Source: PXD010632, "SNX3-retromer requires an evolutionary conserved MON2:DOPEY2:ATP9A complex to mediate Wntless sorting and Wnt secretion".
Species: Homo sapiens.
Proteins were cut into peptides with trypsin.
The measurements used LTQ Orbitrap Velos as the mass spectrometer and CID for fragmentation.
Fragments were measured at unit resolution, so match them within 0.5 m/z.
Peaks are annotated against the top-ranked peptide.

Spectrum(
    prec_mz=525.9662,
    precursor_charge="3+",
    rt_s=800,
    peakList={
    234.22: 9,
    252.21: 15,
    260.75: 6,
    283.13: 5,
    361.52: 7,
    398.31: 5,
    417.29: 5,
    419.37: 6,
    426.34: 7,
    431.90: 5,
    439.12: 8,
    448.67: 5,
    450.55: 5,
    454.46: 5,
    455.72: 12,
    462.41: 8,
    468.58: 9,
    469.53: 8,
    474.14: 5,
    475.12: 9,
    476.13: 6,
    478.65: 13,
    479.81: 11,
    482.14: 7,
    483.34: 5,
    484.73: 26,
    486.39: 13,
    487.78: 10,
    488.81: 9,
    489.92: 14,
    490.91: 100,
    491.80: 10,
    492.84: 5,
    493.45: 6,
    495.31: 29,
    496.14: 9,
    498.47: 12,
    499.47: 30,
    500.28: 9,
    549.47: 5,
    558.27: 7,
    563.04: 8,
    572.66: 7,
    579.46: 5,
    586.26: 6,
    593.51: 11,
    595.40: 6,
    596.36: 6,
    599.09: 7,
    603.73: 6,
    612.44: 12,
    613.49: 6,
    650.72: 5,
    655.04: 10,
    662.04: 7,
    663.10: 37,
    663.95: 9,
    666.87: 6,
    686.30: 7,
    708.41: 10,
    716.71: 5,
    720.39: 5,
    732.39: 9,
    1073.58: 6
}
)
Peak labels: 234.22 -> y2-H2O or b2-H2O, 252.21 -> y2, 487.78 -> y12³⁺, 499.47 -> b8²⁺, 579.46 -> y5, 595.40 -> b5, 612.44 -> y10²⁺, 663.10 -> y11²⁺ or b11²⁺, 708.41 -> y6, 732.39 -> b6
Putative peptide: DK[Label:13C(6)15N(2)]TLEHK[Label:13C(6)15N(2)]EVVEPK[Label:13C(6)15N(2)]
How sure: secure
Monoisotopic mass: 1574.8730 Da | Precursor mass error: +2.4 ppm | Cleavages seen: 7 of 12 | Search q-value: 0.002 | From protein: Microtubule-associated protein 1A (MAP1A, P78559) | Position in protein: 1371-1383 | Species: Homo sapiens | Precursor neutral mass: 1574.877 Da | Residues the ladder does not order: K2-T3, L4-E5, V9-E11, P12-K13